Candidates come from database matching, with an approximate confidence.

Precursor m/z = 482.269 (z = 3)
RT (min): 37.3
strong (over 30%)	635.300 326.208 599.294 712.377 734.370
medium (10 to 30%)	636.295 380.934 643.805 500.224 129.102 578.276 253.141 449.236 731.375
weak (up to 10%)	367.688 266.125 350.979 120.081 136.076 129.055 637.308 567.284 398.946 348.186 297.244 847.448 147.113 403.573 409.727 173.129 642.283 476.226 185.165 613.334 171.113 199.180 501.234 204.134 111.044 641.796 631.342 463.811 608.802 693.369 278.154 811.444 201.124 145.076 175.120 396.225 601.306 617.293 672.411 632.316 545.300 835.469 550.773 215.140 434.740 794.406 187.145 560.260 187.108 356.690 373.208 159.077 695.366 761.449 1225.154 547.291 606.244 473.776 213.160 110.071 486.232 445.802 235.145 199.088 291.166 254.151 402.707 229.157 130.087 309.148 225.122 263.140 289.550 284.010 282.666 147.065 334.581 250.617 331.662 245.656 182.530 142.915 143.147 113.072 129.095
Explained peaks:
y1 147.113
y2 204.134
y3 291.166
y4 348.186
y5 449.236
y5++ 225.122
y6 578.276
y7 635.300
y8 734.370
y8++ 367.688
y9 847.448
y1-H2O 129.102
y1-NH3 130.087
y2-NH3 187.108
y7-H2O 617.293
y7-H2O++ 309.148
Suggested sequence: [+43.0058]-N[+0.9840]KVVLIVGETGSGK 0.90
Mods: carbamylation on the N-terminus and deamidation on N1
Elemental formula: C62H109N17O22
Backbone bonds with an ion: 9 of 13
From protein: 3'-5' RNA helicase YTHDC2 (YTHDC2, Q9H6S0)
Residues: 209-222
Species: Homo sapiens
Measured neutral mass: 1443.785 Da
Residues the ladder does not order: N1-L5

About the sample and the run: Material from Homo sapiens was analysed. Spectra were acquired by HCD fragmentation.